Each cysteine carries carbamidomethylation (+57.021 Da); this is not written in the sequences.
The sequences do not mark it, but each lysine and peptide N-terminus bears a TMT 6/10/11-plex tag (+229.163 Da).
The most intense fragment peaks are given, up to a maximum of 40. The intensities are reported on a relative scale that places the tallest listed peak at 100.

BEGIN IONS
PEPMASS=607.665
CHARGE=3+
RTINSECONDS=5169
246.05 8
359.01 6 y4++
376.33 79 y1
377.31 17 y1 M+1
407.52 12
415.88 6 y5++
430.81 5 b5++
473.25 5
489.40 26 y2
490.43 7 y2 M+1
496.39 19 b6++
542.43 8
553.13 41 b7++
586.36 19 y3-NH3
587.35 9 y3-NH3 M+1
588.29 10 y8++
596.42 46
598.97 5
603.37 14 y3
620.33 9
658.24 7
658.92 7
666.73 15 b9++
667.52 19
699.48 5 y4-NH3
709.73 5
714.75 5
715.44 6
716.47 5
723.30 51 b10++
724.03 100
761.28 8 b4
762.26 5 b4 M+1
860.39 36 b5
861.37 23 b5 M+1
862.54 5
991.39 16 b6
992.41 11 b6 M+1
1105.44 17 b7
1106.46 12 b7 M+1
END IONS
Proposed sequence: DWDDVMNLNIK
ID confidence: very strong
Chemical formula: C75[13C]8H131N17[15N]2O24S; Organism: Escherichia coli; Measured neutral mass: 1819.973 Da

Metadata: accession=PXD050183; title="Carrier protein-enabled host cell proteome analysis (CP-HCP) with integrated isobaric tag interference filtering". In terms of species, the sample is from Escherichia coli. Experimental condition: strain: DH5-alpha; material: cell lysate digest; medium: LB broth. Protease: trypsin. Fragmentation by CID; spectra measured on Orbitrap Fusion. Low-resolution MS/MS; allow 0.5 m/z on fragment masses.